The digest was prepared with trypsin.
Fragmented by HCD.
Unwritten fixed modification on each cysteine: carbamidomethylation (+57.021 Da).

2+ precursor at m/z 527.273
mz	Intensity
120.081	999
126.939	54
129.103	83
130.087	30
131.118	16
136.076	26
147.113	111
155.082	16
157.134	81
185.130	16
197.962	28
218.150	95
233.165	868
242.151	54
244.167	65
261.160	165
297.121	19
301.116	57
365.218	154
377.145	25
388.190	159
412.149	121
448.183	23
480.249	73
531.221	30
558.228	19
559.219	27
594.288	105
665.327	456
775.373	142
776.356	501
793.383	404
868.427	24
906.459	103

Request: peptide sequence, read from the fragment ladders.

In neutral form, the 2+ precursor at m/z 527.273 has a mass of 1052.531 Da.

The y ladder begins at 19.018 (water plus a proton) and is read from the C-terminus:
y1 147.113: +128.095 = K
y2 218.150: +71.037 = A
y3 365.218: +147.068 = F
y4 480.249: +115.031 = D
y5 594.288: +114.039 = N
y6 665.327: +71.039 = A
y7 793.383: +128.056 = Q
y8 906.459: +113.076 = L/I
From the last y ion to the whole peptide (MH+): 147.08 = F

Peptide: FLQANDFAK | calculated mass: 1052.529 Da. These steps cannot tell L from I.

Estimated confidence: very high, 99%
Fragment ions: immonium F 120.081 | a2+ 233.165 | y7-NH3+ 776.356 | y6+ 665.327 | y7+ 793.383 | b2+ 261.160 | y7-H2O++ 388.190 | y3+ 365.218 | y7-H2O+ 775.373 | y1+ 147.113 | y5+ 594.288 | y8+ 906.459 | y2+ 218.150 | y1-H2O+ 129.103 | y4+ 480.249 | int AND 301.116 | int LQ 242.151 | y1-NH3+ 130.087 | int NDF 377.145 | int ANDF 448.183